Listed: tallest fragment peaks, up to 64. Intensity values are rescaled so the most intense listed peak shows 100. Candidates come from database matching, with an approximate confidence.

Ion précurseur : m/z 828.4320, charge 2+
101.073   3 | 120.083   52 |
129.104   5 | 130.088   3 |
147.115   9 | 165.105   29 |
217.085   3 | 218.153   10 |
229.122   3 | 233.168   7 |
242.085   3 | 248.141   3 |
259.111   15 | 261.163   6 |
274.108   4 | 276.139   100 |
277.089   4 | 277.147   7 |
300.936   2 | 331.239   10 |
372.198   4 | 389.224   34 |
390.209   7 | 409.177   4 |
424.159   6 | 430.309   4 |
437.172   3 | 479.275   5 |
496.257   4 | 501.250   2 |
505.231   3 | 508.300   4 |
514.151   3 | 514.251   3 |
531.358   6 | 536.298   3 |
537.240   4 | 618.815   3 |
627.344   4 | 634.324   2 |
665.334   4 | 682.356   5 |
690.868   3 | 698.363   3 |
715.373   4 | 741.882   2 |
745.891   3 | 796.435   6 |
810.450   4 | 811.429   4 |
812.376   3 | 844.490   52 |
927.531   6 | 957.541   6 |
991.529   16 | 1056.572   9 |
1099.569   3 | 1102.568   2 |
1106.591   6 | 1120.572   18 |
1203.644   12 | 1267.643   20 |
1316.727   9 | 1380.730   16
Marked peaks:
147.115 y1 +K
218.153 y2 +A
331.239 y3 +L
430.309 y4 +V
531.358 y5 +T
844.490 y8 +PSE
991.529 y9 +M(+15.99)
1120.572 y10 +E
1267.643 y11 +F
634.324 y11 2+
1380.730 y12 +L
690.868 y12 2+
276.139 b2 +FQ
389.224 b3 +L
536.298 b4 +F
665.334 b5 +E
812.376 b6 +M(+15.99)
129.104 y1-H2O
130.088 y1-NH3
927.531 y9-CH4SO
1056.572 y10-CH4SO
1102.568 y10-H2O
1203.644 y11-CH4SO
1316.727 y12-CH4SO
682.356 y12-NH3 2+
745.891 y13-H2O 2+
259.111 b2-NH3
372.198 b3-NH3
248.141 a2
508.300 a4
796.435 parent-CH4SO 2+
217.085 SE internal
233.168 LF-CO internal
261.163 LF internal
277.089 EM(+15.99) internal
390.209 LFE internal
424.159 FEM(+15.99) internal
627.344 PSETVL internal
101.073 immonium Q
120.083 immonium F
Sequence: FQLFEM(+15.99)PSETVLAK [0.99]
Chemical formula: C76H118N16O23S
Monoisotopic mass: 1654.8276 Da
Precursor error: +13.2 ppm
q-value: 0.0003
Observed mass: 1654.849 Da
Order not fixed by the main ion series: F1-Q2, P7-E9

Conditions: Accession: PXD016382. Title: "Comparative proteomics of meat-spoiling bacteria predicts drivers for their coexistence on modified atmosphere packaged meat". Recorded for this sample: material: bacterial cells; medium: meat simulation medium; time: exponential growth phase. For digestion, trypsin was used. The measurements used Q Exactive HF-X as the mass spectrometer and HCD for fragmentation.